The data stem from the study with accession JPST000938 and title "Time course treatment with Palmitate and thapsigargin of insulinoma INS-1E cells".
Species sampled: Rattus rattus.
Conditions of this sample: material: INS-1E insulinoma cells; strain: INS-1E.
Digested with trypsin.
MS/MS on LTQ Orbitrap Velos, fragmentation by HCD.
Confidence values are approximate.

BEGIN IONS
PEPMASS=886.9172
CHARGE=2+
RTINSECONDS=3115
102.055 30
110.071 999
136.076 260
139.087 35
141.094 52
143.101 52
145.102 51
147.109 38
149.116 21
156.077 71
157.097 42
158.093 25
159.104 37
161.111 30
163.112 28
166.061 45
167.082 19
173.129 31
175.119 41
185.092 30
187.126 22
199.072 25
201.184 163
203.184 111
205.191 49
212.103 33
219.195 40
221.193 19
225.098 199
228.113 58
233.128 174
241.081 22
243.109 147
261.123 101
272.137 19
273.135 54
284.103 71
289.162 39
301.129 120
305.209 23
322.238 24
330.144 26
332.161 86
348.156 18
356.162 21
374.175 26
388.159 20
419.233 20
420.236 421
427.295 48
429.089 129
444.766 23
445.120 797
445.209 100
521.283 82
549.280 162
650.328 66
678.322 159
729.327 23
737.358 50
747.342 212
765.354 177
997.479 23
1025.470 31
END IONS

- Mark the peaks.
  imm H (110.071); b1 (420.236); imm Y (136.076); b4-H2O (747.342); y2-H2O (225.098); b4 (765.354); int PY-CO (233.128); b2 (549.280); b3 (678.322); y2 (243.109); int YH (301.129); int PY (261.123); int PYA (332.161); a2 (521.283); a3 (650.328); int YH-CO (273.135); a4 (737.358); int SP-CO (157.097); b6 (1025.470); imm E (102.055); int SP (185.092); int SPY-H2O (330.144); a6 (997.479); intact tag (305.209); y3-H2O (388.159); int SP-H2O (167.082); int SPY (348.156)

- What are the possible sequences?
  [iTRAQ8plex]-DEESPYAASLYHS
Match confidence: 0.99
Could also be: none close

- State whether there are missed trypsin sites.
  No.

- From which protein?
  LysM and putative peptidoglycan-binding domain-containing protein 2 (Lysmd2, A0A8J8XSR6, Rattus norvegicus), residues 336 to 348.

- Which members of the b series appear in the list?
  b1, b2, b3, b4 and b6.